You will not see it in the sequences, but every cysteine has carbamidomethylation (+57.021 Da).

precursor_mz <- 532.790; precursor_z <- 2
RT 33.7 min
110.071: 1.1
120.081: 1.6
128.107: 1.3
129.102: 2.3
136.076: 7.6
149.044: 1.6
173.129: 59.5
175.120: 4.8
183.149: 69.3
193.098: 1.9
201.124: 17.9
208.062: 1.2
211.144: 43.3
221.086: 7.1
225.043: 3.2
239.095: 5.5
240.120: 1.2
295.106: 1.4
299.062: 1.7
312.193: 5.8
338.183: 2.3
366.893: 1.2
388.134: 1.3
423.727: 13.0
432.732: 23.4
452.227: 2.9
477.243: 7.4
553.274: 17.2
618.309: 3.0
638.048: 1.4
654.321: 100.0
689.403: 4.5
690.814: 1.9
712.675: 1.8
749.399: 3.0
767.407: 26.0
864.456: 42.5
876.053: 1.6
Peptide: SLPLTTNYR
Assignment confidence: near certain
Molecular formula: C47H77N13O15
Bonds covered: 7 of 8
Protein: Protocadherin-12 (PCDH12, Q9NPG4)
Position in protein: 1062-1070
Organism: Homo sapiens
Matched peaks: imm(Y) at 136.076, a2 at 173.129, y1 at 175.120, int LP-CO at 183.149, b2 at 201.124, int LP at 211.144, int PLT at 312.193, y2 at 338.183, y7-H2O++ at 423.727, y7++ at 432.732, y3 at 452.227, y4 at 553.274, y5 at 654.321, y6-H2O at 749.399, y6 at 767.407, y7 at 864.456

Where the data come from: Organism: Homo sapiens. Tandem mass spectra were obtained by HCD.